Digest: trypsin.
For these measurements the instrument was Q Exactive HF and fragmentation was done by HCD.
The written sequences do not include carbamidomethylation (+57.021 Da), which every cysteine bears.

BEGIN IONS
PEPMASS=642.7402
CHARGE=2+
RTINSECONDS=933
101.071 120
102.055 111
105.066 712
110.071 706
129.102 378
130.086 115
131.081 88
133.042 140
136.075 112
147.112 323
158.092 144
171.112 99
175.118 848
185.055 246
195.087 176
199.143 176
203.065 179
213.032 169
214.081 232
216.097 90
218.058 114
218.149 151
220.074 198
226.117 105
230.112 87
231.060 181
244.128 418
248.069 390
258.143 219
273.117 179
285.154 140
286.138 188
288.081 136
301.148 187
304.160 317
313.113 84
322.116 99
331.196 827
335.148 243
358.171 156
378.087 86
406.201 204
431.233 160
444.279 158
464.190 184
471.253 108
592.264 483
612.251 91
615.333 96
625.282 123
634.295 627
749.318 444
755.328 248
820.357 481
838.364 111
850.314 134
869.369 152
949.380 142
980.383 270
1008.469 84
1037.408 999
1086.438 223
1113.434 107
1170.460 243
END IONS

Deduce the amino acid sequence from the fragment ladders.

In neutral form, the 2+ precursor at m/z 642.7402 has a mass of 1283.466 Da.

y ladder (C-terminus first), start = water + proton (19.018):
y1 175.118: +156.100 = R
y2 335.148: +160.030 = C(+57.02)
y3 464.190: +129.042 = E
y5 634.295: +170.105 = a mass that would fit A + V, or G + L/I
y6 749.318: +115.023 = D
y7 820.357: +71.039 = A
y8 980.383: +160.026 = C(+57.02)
y9 1037.408: +57.025 = G
What is left from the last y ion to MH+: 247.07 = a mass that would fit C(+57.02) + S

That gives {247.07}GCAD{170.105}ECR; these steps do not settle the rest.

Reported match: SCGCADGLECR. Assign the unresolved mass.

247.07: SC(cam), 247.063 by calculation
170.105: GL, 170.106 by calculation
Whole peptide: calculated 1283.469 Da, measured 1283.466.

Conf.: 0.99
Peaks accounted for: 1037.408 y9 | 175.118 y1 | 634.295 y5 | 820.357 y7 | 749.318 y6 | 248.069 b2 | 980.383 y8 | 335.148 y2 | 220.074 a2 | 286.138 internal DGL | 464.190 y3 | 158.092 y1-NH3 | 133.042 Imm-C(cam) | 102.055 Imm-E | 378.087 internal CGC